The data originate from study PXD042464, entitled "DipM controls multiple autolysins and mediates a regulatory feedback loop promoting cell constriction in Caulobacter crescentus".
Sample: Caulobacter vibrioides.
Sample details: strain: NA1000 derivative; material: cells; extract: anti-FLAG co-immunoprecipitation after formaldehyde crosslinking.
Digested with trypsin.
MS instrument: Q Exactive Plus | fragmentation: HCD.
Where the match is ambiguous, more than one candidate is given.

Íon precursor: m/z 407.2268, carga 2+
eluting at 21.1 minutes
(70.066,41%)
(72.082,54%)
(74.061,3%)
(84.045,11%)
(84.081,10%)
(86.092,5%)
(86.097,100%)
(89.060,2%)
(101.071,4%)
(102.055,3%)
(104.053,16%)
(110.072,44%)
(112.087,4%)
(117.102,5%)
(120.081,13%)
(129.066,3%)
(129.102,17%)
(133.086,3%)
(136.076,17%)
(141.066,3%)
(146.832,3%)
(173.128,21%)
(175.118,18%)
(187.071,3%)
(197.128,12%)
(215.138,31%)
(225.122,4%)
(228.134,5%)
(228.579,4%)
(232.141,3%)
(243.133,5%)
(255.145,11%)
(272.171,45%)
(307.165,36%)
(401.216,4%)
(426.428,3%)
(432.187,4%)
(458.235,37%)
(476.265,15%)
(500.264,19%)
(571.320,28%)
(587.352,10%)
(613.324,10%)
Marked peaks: 175.118 y1, 272.171 y2, 401.216 y3, 458.235 y4, 571.320 y5, 243.133 b2, 255.145 y2-NH3, 225.122 b2-H2O, 102.055 a1, 215.138 a2, 187.071 internal-GE, 70.066 imm. P, 84.045 imm. E-H2O, 86.097 imm. L/I, 112.087 imm. R-NH3
Ranked matches:
1. ELLGEPR [99%]
Elemental formula: C35H60N10O12; Share of listed intensity explained: 50%; Cleavages seen: 5 of 6; Neutral mass: 812.439 Da